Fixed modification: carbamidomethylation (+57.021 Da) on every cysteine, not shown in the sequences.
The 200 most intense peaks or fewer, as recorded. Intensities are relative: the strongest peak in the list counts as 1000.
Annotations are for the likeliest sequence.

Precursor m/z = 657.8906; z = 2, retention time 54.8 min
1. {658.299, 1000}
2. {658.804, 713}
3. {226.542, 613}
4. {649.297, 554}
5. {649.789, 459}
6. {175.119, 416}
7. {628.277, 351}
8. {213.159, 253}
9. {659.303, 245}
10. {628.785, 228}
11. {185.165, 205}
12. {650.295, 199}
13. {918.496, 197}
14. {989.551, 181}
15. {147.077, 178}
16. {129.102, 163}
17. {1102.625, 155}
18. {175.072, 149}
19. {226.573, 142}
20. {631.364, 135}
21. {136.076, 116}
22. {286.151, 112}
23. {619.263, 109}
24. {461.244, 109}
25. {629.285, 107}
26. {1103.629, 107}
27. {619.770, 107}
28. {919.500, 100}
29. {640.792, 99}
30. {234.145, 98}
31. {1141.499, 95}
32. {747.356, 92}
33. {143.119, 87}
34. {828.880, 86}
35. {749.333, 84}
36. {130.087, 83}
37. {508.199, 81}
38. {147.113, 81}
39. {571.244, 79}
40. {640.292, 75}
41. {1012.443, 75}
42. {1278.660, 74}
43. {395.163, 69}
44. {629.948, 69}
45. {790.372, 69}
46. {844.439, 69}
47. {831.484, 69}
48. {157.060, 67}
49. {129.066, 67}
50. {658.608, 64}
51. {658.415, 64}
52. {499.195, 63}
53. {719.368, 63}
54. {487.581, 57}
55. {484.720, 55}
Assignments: 175.12 [y1]; 461.24 [y4]; 631.36 [y6]; 831.48 [y8]; 918.50 [y9]; 989.55 [y10]; 1102.63 [y11]; 213.16 [b2]; 185.17 [a2]; 919.50 [y9 M+1]; 1103.63 [y11 M+1]
Potential peptides:
1. LVLASSIVAGQTR - 99%
Modifications: none | Chemical formula: C57H103N17O18 | Error: -0.0 ppm | Bonds covered: 7 of 12 | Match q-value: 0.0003 | Neutral mass: 1313.767 Da

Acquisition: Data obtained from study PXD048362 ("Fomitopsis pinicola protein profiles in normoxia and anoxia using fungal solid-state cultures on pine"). Taxon: Fomitopsis pinicola. Protein cleavage by trypsin. Recorded on Orbitrap Exploris 480.